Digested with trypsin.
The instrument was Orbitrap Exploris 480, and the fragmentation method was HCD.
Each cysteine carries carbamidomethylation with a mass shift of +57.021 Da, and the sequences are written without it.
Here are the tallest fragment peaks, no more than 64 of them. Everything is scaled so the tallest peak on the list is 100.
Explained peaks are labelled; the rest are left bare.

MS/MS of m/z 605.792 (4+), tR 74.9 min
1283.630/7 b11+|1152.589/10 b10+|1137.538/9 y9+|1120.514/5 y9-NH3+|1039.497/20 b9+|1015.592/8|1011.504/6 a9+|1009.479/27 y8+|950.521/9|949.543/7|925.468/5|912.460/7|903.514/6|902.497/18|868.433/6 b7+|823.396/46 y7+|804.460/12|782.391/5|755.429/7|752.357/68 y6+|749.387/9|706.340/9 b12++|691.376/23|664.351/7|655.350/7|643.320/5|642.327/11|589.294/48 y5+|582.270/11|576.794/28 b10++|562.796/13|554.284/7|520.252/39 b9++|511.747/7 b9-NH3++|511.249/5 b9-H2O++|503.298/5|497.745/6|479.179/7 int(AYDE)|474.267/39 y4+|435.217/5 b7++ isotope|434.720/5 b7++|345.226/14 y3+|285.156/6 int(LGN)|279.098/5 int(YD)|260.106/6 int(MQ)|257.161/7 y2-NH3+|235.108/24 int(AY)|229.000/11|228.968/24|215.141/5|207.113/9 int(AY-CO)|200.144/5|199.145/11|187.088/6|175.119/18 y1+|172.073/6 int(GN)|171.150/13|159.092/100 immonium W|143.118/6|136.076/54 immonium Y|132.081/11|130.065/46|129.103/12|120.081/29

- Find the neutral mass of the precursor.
  The expression (m/z − 1.00728) × 4 evaluates to 2419.139 Da.

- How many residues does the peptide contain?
  It contains 20 residues.

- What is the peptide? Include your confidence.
  KDHTSWLGNIMQWAYDEAVR
Match confidence: very high

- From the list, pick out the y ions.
  y1, y3, y4, y5, y6, y7, y8 and y9.

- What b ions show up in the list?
  b7, b9, b10, b11 and b12.

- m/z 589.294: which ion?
  m/z: 589.294 | Ion: y5+ | Description: the last 5 residues (DEAVR), charge 1+